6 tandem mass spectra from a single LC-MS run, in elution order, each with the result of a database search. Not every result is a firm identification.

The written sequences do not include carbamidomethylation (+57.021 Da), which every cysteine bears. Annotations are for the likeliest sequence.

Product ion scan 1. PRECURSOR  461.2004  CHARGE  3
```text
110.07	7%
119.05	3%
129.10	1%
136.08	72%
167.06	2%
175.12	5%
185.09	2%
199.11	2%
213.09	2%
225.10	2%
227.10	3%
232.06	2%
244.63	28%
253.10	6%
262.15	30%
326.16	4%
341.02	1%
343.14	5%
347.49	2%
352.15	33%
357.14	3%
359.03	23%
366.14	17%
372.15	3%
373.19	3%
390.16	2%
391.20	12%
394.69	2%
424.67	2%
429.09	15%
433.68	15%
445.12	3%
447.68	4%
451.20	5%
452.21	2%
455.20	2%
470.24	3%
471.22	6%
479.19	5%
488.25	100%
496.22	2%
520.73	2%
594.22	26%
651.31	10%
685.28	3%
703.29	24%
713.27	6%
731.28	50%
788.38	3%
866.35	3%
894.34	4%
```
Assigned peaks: 488.25: y_4; 136.08: imm. Y; 731.28: b_6; 262.15: y_2; 244.63: y_4^2+; 594.22: b_5; 703.29: a_6; 366.14: b_6^2+; 391.20: y_3; 651.31: y_5; 110.07: imm. H; 253.10: int HD; 713.27: b_6-H2O; 471.22: y_4-NH3; 175.12: y_1; 479.19: b_4; 451.20: a_4; 447.68: b_7^2+; 894.34: b_7; 326.16: y_5^2+; 470.24: y_4-H2O; 227.10: int PE; 788.38: y_6; 357.14: b_6-H2O^2+; 866.35: a_7; 373.19: y_3-H2O; 520.73: y_8^2+; 452.21: y_7^2+; 455.20: precursor-H2O^3+; 390.16: int HDH; 199.11: int PE-CO; 394.69: y_6^2+; 347.49: y_8^3+; 213.09: b_2; 185.09: a_2; 225.10: int HD-CO
Possible identities:
- [-17.0265]-QTEHDHYPESR (99%)
Mods: cyclisation to pyroglutamate on the N-terminus
Precursor error: +7.2 ppm
Organism: Homo sapiens

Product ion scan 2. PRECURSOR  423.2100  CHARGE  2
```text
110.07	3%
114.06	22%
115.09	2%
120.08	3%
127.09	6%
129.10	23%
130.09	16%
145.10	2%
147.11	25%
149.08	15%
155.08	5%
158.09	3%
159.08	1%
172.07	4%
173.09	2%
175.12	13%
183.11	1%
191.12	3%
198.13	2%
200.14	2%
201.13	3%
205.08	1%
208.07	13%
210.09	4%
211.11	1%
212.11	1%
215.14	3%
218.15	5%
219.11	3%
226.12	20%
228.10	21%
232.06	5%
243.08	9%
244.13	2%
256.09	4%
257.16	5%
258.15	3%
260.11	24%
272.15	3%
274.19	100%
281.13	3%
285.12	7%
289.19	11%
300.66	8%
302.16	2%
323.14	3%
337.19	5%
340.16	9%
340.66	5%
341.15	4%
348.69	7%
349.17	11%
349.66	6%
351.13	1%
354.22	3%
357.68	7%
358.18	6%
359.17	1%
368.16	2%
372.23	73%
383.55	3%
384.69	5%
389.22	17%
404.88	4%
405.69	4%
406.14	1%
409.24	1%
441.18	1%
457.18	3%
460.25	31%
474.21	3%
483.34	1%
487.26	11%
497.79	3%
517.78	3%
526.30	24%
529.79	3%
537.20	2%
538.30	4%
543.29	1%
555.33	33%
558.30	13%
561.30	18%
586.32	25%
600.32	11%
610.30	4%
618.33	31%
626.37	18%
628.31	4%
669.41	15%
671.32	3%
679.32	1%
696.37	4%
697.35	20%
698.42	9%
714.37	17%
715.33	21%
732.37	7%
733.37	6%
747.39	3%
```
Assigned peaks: 274.19: y_2; 618.33: y_6; 460.25: y_4; 114.06: b_1; 228.10: b_2; 561.30: y_5; 389.22: y_3; 175.12: y_1; 600.32: y_6-H2O; 300.66: y_6-H2O^2+; 285.12: b_3; 357.68: y_7-H2O^2+; 732.37: y_7; 358.18: y_7-NH3^2+; 257.16: y_2-NH3; 210.09: b_2-H2O; 272.15: y_5-H2O^2+; 158.09: y_1-NH3; 368.16: b_4-H2O; 543.29: y_5-H2O
Possible identities:
- [+42.0106]-ANGTADVR (90%)
Mods: acetylation on the N-terminus
Precursor error: +1.8 ppm
Organism: Homo sapiens

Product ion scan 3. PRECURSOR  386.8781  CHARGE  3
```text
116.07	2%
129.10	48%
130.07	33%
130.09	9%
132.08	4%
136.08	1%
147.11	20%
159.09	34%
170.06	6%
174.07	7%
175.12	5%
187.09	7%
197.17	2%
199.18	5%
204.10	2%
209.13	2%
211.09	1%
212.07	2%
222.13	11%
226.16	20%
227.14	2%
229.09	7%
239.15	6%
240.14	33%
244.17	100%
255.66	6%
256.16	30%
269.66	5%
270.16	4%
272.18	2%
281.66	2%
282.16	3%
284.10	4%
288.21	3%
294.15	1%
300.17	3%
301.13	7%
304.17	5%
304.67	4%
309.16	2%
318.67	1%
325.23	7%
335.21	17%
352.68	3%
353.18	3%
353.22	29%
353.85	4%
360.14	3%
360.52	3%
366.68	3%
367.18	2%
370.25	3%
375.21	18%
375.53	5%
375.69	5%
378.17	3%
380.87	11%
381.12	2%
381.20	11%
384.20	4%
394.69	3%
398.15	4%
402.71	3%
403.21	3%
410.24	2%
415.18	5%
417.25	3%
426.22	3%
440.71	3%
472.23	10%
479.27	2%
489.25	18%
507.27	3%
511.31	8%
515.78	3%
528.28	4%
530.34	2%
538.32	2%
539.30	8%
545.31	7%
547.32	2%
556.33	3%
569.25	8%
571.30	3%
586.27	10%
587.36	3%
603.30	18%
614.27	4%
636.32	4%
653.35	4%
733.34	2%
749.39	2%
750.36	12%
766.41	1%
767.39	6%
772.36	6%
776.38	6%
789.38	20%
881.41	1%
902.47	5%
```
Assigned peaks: 244.17: y_2; 129.10: y_1-H2O; 159.09: imm. W; 240.14: b_2-NH3; 353.22: b_3-NH3; 147.11: y_1; 789.38: y_6; 226.16: y_2-H2O; 375.21: y_3; 489.25: y_4; 603.30: y_5; 381.20: precursor-NH3^3+; 380.87: precursor-H2O^3+; 586.27: y_5-NH3; 472.23: y_4-NH3; 130.09: y_1-NH3; 539.30: b_4-NH3; 301.13: int WN; 229.09: int NN; 767.39: b_6-NH3; 772.36: y_6-NH3; 239.15: b_2-H2O; 902.47: y_7; 269.66: b_4-H2O^2+; 415.18: int WNN; 384.20: b_6-NH3^2+; 270.16: b_4-NH3^2+; 653.35: b_5-NH3; 507.27: y_8-NH3^2+; 300.17: int IW; 360.14: int NNM; 370.25: b_3; 556.33: b_4; 515.78: y_8^2+; 272.18: int IW-CO; 227.14: y_2-NH3; 766.41: b_6-H2O
Possible identities:
- QKIWNNMPK (99%)
Mods: none
Precursor error: +9.4 ppm
Organism: Homo sapiens

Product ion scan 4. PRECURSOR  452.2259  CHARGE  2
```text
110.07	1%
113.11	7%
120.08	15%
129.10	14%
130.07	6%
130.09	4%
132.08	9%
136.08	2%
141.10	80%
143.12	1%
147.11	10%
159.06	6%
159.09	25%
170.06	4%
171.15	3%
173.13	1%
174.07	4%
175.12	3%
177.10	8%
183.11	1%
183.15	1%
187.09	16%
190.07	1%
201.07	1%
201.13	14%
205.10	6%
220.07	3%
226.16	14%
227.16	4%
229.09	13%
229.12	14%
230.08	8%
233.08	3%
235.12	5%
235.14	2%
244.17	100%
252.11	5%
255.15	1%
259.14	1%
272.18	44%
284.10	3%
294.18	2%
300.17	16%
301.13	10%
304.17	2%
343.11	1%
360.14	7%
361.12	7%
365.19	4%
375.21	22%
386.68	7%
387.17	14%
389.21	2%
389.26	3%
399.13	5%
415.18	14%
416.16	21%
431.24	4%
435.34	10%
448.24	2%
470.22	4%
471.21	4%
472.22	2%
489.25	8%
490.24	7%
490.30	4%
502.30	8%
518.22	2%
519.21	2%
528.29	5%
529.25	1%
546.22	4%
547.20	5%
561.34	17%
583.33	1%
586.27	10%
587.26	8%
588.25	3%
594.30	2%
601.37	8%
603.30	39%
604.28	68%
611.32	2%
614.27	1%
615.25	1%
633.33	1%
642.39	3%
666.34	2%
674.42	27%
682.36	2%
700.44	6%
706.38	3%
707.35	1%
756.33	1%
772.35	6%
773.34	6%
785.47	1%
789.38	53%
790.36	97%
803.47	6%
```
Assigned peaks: 244.17: y_2; 790.36: y_6; 604.28: y_5; 272.18: a_2; 159.09: imm. W; 375.21: y_3; 416.16: int WN[+0.9840]N; 300.17: b_2; 387.17: y_6-NH3^2+; 226.16: y_2-H2O; 129.10: y_1-H2O; 147.11: y_1; 489.25: y_4; 587.26: y_5-NH3; 230.08: int N[+0.9840]N; 361.12: int N[+0.9840]NM; 773.34: y_6-NH3; 547.20: int WN[+0.9840]NM; 130.09: y_1-NH3; 472.22: y_4-NH3; 529.25: b_4
Possible identities:
- IWN[+0.9840]NMPK (50%)
- IWNN[+0.9840]MPK (45%)
The doubt is over which residue is modified.
Organism: Homo sapiens

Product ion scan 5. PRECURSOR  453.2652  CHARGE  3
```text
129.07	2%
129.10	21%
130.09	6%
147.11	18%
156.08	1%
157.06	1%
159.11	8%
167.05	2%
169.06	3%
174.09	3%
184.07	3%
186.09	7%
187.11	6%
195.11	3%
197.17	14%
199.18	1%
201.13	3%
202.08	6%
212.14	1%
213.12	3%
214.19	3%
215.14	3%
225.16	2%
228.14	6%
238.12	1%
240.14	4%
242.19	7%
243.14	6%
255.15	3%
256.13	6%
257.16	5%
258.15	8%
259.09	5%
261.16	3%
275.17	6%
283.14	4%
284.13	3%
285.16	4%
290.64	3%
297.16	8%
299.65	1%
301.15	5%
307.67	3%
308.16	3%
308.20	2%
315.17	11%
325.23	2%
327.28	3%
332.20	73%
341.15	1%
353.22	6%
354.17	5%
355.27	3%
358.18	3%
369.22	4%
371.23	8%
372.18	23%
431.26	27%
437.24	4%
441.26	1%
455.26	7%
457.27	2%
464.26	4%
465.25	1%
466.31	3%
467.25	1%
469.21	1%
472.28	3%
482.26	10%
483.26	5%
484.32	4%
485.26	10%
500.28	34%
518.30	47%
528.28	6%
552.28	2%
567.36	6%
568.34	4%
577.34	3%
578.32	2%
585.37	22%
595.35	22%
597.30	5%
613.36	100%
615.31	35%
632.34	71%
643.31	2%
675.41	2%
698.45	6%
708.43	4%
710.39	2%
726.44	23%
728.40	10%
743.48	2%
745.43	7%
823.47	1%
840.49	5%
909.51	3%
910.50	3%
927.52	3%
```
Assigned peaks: 613.36: b_5; 332.20: y_3; 632.34: y_6; 518.30: y_5; 615.31: y_6-NH3; 500.28: b_4; 431.26: y_4; 372.18: int LEE; 726.44: b_6; 595.35: b_5-H2O; 585.37: a_5; 129.10: y_1-H2O; 147.11: y_1; 315.17: y_3-NH3; 482.26: b_4-H2O; 485.26: int LEEL; 728.40: y_7-NH3; 371.23: b_3; 258.15: y_2-NH3; 159.11: int SV-CO; 242.19: b_2; 745.43: y_7; 186.09: int GQ; 455.26: b_8-H2O^2+; 243.14: int LE; 130.09: y_1-NH3; 187.11: int SV; 698.45: a_6; 275.17: y_2; 353.22: b_3-H2O; 228.14: int LN; 202.08: int NS; 301.15: int NSV; 259.09: int EE; 840.49: b_7; 257.16: y_2-H2O; 354.17: int LEE-H2O; 283.14: int NSV-H2O; 708.43: b_6-H2O; 285.16: int VGQ; 215.14: int LE-CO; 927.52: b_8; 308.16: y_6-NH3^2+; 174.09: int NS-CO; 909.51: b_8-H2O; 307.67: y_6-H2O^2+; 472.28: a_4; 184.07: int NS-H2O; 358.18: int NSVG; 910.50: b_8-NH3; 214.19: a_2; 225.16: b_2-NH3; 823.47: b_7-NH3
Possible identities:
- KLEELLNSVGQK (99%)
Mods: none
Precursor error: +9.2 ppm
Organism: Homo sapiens

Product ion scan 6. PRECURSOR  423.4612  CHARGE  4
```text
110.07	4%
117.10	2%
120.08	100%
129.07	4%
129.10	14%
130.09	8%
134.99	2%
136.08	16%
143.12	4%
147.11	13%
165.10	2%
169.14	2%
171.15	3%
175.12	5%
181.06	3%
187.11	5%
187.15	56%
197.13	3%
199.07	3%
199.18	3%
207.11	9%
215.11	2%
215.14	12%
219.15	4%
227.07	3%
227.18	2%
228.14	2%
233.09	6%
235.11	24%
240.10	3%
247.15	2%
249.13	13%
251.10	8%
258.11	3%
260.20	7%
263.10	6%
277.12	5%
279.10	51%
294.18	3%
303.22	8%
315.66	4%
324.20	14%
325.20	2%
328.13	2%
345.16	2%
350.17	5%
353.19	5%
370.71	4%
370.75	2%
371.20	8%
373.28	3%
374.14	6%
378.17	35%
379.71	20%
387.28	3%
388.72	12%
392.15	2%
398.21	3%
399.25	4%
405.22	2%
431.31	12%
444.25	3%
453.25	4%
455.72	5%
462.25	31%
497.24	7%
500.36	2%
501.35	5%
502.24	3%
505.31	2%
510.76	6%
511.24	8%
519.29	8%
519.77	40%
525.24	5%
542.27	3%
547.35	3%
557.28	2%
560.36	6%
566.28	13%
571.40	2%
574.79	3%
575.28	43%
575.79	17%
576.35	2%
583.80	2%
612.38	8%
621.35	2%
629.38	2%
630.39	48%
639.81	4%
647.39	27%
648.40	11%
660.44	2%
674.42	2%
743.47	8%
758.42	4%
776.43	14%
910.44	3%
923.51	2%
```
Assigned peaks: 120.08: imm. F; 279.10: b_2; 575.28: y_9-NH3^2+; 519.77: y_8^2+; 378.17: b_3; 462.25: y_7^2+; 647.39: y_5; 235.11: int DF-CO; 379.71: y_6-H2O^2+; 136.08: imm. Y; 324.20: y_5^2+; 129.10: y_1-H2O; 776.43: y_6; 147.11: y_1; 249.13: int FE-CO; 388.72: y_6^2+; 431.31: y_3; 251.10: a_2; 303.22: y_2; 130.09: y_1-NH3; 497.24: a_4; 510.76: y_8-H2O^2+; 374.14: int DFE-H2O; 560.36: y_4; 263.10: int DF; 525.24: b_4; 187.11: int DV-CO; 277.12: int FE; 350.17: a_3; 758.42: y_6-H2O; 453.25: y_7-H2O^2+; 219.15: int VF-CO; 629.38: y_5-H2O; 583.80: y_9^2+; 215.11: int DV; 247.15: int VF; 392.15: int DFE
Possible identities:
- YDVFQDFESEKRK (99%)
Mods: none
Precursor error: +9.4 ppm
Organism: Homo sapiens

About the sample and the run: Derived from Homo sapiens. Proteolytic enzyme: trypsin. The method of fragmentation was HCD.